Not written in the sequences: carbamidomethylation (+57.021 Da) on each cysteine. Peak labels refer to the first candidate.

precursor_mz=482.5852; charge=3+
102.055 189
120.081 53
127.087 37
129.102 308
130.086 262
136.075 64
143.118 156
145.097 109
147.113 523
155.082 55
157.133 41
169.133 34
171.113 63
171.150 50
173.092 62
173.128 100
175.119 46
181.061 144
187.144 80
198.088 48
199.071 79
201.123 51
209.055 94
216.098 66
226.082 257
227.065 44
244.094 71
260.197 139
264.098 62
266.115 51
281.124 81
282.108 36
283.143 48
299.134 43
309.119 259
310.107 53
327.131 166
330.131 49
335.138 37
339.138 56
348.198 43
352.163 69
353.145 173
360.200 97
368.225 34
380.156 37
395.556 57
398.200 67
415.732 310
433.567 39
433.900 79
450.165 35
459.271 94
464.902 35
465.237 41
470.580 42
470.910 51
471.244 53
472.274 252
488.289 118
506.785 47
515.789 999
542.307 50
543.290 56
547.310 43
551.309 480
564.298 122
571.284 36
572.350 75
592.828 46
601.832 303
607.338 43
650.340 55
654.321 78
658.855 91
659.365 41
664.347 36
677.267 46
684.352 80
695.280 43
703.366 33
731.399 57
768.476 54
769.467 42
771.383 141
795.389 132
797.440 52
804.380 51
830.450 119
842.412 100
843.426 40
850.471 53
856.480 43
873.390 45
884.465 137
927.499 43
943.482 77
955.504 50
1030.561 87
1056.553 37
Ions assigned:
  515.79 y9(2+)
  147.11 y1
  551.31 y10(2+)
  415.73 y7(2+)
  129.10 y1-H2O
  601.83 y11(2+)
  130.09 y1-NH3
  226.08 b2-H2O
  472.27 y8(2+)
  102.06 a1
  327.13 b3-H2O
  143.12 internal IG-CO
  260.20 y2
  830.45 y7
  488.29 y4
  145.10 internal TA-CO
  173.13 internal SI-CO
  658.86 y12(2+)
  244.09 b2
  216.10 a2
  171.11 internal IG
  173.09 internal TA
  650.34 y12-NH3(2+)
  155.08 internal TA-H2O
  201.12 internal SI
  542.31 y10-H2O(2+)
  506.79 y9-H2O(2+)
  592.83 y11-H2O(2+)
  227.07 b2-NH3
Suggested sequence: ENTASIGREPMIK [0.99]
Elemental formula: C60H104N18O21S
Calculated mass: 1444.7344 Da
Mass error: -0.4 ppm
Explained intensity: 55%
Neutral mass: 1444.734 Da
Stretches of unproven order: G7-E9, P10-M11
Another precursor seems to contribute: RGDM(ox)NSPVLVGGAR/3 at m/z 482.25, with y1 175.12, y4 360.20, y5 459.27, y6 572.35, b6 677.27, y8 768.48, b8 873.39

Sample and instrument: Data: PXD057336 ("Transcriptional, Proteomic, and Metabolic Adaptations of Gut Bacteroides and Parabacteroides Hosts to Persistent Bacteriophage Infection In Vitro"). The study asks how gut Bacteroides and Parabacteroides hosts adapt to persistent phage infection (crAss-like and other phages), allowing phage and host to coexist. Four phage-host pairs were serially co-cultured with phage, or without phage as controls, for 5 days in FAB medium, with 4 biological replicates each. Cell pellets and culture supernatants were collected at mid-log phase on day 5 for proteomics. The proteins underwent trypsin digestion. Data were collected with HCD fragmentation on Orbitrap Exploris 480.